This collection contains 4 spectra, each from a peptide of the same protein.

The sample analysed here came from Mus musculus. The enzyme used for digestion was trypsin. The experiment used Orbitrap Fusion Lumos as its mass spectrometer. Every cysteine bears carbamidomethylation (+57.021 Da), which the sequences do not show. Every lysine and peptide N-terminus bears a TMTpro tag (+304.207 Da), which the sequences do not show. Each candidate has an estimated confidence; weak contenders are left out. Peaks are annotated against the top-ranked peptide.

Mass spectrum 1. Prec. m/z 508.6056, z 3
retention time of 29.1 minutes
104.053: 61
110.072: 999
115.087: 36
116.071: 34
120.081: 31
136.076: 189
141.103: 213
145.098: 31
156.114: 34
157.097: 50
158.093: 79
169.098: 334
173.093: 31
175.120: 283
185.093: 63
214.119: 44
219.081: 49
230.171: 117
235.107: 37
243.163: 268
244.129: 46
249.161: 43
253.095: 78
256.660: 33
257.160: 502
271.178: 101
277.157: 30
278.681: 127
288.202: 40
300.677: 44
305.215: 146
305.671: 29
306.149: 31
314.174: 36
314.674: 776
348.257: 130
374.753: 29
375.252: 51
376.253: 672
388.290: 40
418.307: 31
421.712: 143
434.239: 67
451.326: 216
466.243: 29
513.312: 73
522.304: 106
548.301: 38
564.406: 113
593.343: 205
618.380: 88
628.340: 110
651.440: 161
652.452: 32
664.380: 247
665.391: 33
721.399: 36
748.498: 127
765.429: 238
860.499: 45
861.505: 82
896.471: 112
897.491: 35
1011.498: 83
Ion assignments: 104.05 imm M, 110.07 imm H, 136.08 imm Y, 145.10 TA-CO internal, 158.09 y1-NH3, 173.09 TA internal, 175.12 y1, 214.12 AAA internal, 235.11 AY internal, 244.13 TAA internal, 249.16 YL-CO internal, 253.10 HD internal, 257.16 b2(2+), 271.18 y2-NH3, 277.16 YL internal, 288.20 y2, 305.22 cleaved tag, 305.67 b3-H2O(2+), 306.15 AAY internal, 314.67 b3(2+), 348.26 a1, 376.25 b1, 421.71 b5-H2O(2+), 434.24 y3-NH3, 513.31 b2, 522.30 y4, 593.34 y5, 628.34 b3, 664.38 y6, 765.43 y7, 896.47 y8, 1011.50 y9
Best candidate: AHDMTAAAYLR (confidence 99%)

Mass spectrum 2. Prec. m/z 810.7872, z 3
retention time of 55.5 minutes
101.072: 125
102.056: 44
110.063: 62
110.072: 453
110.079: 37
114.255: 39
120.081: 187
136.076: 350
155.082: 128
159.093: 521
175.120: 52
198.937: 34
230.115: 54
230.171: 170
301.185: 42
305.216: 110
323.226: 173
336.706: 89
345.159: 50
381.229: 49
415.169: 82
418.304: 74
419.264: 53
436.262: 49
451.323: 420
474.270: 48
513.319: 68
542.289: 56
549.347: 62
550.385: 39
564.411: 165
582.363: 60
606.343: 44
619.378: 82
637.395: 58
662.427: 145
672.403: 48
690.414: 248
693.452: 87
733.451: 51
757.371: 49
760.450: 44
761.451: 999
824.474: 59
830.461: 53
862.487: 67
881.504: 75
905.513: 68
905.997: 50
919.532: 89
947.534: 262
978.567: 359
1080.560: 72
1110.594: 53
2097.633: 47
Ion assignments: 101.07 imm Q, 102.06 imm E, 136.08 imm Y, 155.08 PG internal, 159.09 imm W, 230.12 TQ internal, 305.22 cleaved tag, 415.17 PGME internal, 419.26 b1, 451.32 y1, 564.41 y2, 619.38 b3, 672.40 b4-H2O, 690.41 b4, 693.45 y3, 761.45 b5, 881.50 y5, 919.53 a6, 947.53 b6, 978.57 y6, 1110.59 b7
Best candidate: NLSAAWYTQIPGMEIK (confidence 99%)

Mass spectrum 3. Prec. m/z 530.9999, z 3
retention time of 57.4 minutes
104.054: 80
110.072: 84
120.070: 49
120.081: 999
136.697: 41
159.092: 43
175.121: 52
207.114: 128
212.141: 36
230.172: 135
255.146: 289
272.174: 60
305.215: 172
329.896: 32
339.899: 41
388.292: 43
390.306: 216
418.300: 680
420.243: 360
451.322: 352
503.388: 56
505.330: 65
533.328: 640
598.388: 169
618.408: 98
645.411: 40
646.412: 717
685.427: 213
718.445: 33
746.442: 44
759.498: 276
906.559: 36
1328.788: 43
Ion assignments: 120.08 imm F, 305.22 cleaved tag, 420.24 b1, 451.32 y1, 505.33 a2, 533.33 b2, 598.39 y2, 646.41 b3, 685.43 y3, 759.50 b4, 906.56 b5
Best candidate: DIILFSFK (confidence 99%)

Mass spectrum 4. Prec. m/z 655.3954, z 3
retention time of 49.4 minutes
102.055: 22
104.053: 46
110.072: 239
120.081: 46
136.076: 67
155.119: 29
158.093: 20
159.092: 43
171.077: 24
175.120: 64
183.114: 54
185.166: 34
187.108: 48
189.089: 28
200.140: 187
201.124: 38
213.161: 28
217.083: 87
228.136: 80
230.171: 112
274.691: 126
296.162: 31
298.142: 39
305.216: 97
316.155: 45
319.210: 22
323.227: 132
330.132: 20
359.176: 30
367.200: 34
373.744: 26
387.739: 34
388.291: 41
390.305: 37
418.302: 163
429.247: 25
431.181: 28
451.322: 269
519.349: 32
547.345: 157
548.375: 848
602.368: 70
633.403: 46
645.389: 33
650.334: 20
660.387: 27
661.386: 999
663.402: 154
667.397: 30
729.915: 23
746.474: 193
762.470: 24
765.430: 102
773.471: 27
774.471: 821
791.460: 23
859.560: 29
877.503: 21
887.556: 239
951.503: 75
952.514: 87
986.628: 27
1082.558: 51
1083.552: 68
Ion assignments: 102.06 imm E, 183.11 VT-H2O internal, 185.17 IV-CO internal, 189.09 TD-CO internal, 200.14 NI-CO internal, 201.12 VT internal, 213.16 IV internal, 217.08 TD internal, 228.14 NI internal, 274.69 y2(2+), 305.22 cleaved tag, 330.13 DVD internal, 390.31 a1, 418.30 b1, 431.18 TDVD internal, 451.32 y1, 519.35 a2, 547.35 b2, 548.38 y2, 645.39 y3-H2O, 661.39 b3, 663.40 y3, 746.47 a4, 762.47 y4, 765.43 y11-NH3(2+), 774.47 b4, 859.56 a5, 877.50 y5, 887.56 b5, 986.63 b6
Best candidate: LENIIVTDVDPK (confidence 99%)

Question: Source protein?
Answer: Intermembrane lipid transfer protein VPS13C (Vps13c, Q8BX70).